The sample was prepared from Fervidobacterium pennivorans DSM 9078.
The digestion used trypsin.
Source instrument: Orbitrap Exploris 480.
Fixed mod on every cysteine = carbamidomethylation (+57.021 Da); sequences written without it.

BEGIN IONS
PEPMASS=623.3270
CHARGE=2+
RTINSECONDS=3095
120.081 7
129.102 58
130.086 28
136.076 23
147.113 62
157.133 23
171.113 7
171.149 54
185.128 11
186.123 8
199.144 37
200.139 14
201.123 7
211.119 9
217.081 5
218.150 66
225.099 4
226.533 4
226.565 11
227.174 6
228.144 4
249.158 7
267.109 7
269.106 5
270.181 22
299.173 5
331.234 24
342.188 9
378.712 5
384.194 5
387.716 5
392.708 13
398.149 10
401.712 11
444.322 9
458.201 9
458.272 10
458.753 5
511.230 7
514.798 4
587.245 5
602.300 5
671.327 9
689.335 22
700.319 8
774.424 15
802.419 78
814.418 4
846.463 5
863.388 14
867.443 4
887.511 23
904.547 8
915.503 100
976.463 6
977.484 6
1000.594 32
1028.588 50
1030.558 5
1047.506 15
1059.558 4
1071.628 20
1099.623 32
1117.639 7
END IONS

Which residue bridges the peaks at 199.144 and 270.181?
The spacing of 71.037 matches alanine (A), whose residue mass is 71.037.

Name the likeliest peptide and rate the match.
VVALYLEHSQS
Match confidence: 99%

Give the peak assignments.
136.08 = immonium Y; 171.15 = a2; 199.14 = b2; 217.08 = y2-NH3; 270.18 = b3; 458.20 = y4; 587.25 = y5; 700.32 = y6; 863.39 = y7; 976.46 = y8; 1047.51 = y9

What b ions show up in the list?
b2 and b3.

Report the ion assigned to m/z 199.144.
You are looking at b2 at m/z 199.144, which corresponds to the first 2 residues (VV), charge 1+.

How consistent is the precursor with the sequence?
m/z calculated: 623.3273. Resulting error: -0.5 ppm.